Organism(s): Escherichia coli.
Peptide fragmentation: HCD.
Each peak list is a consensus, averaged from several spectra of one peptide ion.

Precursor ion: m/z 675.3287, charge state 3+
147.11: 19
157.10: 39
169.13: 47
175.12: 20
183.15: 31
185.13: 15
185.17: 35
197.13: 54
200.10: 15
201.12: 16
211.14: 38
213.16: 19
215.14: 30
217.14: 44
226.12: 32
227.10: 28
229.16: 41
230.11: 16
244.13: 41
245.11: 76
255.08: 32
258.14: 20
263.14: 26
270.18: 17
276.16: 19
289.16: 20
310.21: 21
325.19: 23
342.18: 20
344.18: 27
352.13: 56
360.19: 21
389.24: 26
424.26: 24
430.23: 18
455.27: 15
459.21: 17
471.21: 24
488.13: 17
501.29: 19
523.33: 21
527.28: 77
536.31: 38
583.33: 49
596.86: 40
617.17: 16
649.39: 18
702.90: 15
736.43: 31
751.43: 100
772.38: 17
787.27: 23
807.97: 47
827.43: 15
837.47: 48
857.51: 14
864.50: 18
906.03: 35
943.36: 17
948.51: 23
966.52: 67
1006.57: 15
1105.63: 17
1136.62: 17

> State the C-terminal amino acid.
K, lysine.

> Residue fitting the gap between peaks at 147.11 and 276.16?
The peaks are 129.05 apart, matching glutamate (E) with residue mass 129.04.

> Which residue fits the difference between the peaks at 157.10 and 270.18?
The interval measures 113.08 and matches leucine or isoleucine (L/I), residue mass 113.08.

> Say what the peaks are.
y(1): 147.11
y(2): 276.16
y(3): 389.24
y(4): 536.31
y(5): 649.39
y(6): 736.43
y(7): 837.47
y(8): 966.52
y(10): 1136.62
b(2): 157.10
b(3): 270.18
y(2)-H2O: 258.14
y(8)-H2O: 948.51
int. VLP: 310.21
int. IET: 344.18

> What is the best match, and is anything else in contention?
GVLPCADCEGIETSLFLEK 99%

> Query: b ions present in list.
b2 and b3.

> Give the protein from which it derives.
Lipoprotein NlpE (nlpE, P40710), residues 47 to 65.

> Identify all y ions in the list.
y1, y2, y3, y4, y5, y6, y7, y8 and y10.